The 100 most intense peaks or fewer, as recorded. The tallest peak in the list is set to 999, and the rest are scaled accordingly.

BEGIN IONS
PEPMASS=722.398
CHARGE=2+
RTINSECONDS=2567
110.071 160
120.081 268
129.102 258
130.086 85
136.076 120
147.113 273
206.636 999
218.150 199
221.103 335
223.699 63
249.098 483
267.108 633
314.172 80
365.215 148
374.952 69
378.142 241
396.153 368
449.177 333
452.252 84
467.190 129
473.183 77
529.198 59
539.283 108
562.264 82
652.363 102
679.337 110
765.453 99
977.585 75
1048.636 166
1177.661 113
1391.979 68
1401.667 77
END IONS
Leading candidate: EHEALVLLSSFAK
Confidence: 99%
Share of listed intensity explained: 71%
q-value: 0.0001
Source protein: non-specific serine/threonine protein kinase (PFDSM3638_01835, A0A5C0XTL3)
Position in protein: 165-177
Measured neutral mass: 1442.781 Da
Peak identities: 110.071 immonium H; 120.081 immonium F; 129.102 y1-18; 130.086 y1-17; 147.113 y1; 218.150 y2; 249.098 b2-18; 267.108 b2; 314.172 internal-EAL; 365.215 y3; 378.142 b3-18; 396.153 b3; 449.177 b4-18; 452.252 y4; 467.190 b4; 539.283 y5; 562.264 b5-18; 652.363 y6; 679.337 b6; 765.453 y7; 977.585 y9; 1048.636 y10; 1177.661 y11

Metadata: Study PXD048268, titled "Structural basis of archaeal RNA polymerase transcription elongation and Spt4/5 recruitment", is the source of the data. organism=Pyrococcus furiosus. Conditions of this sample: material: His-tag affinity eluate from cell lysate; genotype: His-tagged rpoD (RNA polymerase subunit D); treatment: pulldown bait: His-tagged RNA polymerase; time: 12 hours growth; medium: half-strength SME with yeast extract, peptone, pyruvate; setting: 95 °C, anaerobic. Digestion was done with trypsin. The instrument was Q Exactive HF.